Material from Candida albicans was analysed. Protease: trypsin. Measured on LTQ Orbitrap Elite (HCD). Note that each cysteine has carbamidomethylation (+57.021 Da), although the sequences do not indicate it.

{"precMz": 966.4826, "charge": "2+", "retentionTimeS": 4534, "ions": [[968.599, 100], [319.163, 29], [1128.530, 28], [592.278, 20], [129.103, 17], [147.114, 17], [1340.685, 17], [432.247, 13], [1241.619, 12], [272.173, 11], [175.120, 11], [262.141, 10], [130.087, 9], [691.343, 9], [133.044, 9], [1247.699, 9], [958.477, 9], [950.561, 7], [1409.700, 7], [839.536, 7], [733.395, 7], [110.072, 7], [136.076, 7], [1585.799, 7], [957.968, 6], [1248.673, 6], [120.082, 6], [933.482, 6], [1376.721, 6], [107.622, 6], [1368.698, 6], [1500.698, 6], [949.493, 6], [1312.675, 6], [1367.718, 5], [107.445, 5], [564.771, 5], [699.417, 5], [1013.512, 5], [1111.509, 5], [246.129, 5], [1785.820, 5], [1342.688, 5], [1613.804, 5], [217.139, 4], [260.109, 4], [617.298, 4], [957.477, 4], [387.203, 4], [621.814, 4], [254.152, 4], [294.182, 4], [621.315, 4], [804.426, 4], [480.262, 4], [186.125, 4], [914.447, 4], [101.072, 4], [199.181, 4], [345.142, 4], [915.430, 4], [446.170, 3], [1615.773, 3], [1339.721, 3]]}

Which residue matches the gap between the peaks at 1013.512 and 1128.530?
The gap is 115.018, which matches aspartate (D), residue mass 115.027.

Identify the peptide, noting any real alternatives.
1. RTEELNGNVDIVCIGDK - high

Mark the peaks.
147.114,y1 +K
262.141,y2 +D
319.163,y3 +G
432.247,y4 +I
592.278,y5 +C
691.343,y6 +V
804.426,y7 +I
387.203,b3 +RTE
914.447,b8
1013.512,b9 +V
1128.530,b10 +D
564.771,b10(2+)
1241.619,b11 +I
621.315,b11(2+)
1340.685,b12 +V
1500.698,b13 +C
1613.804,b14 +I
129.103,y1-18
130.087,y1-17
1111.509,b10-17
1585.799,a14
957.477,p-18(2+)
957.968,p-17(2+)
446.170,internal CIGD
133.044,imm. C(cam)
621.814,b11(2+) isotope
958.477,p-17(2+) isotope

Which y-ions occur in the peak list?
y1, y2, y3, y4, y5, y6 and y7.

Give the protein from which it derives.
ATP synthase subunit gamma (ATP3, A0A1D8PRY3), residues 117 to 133.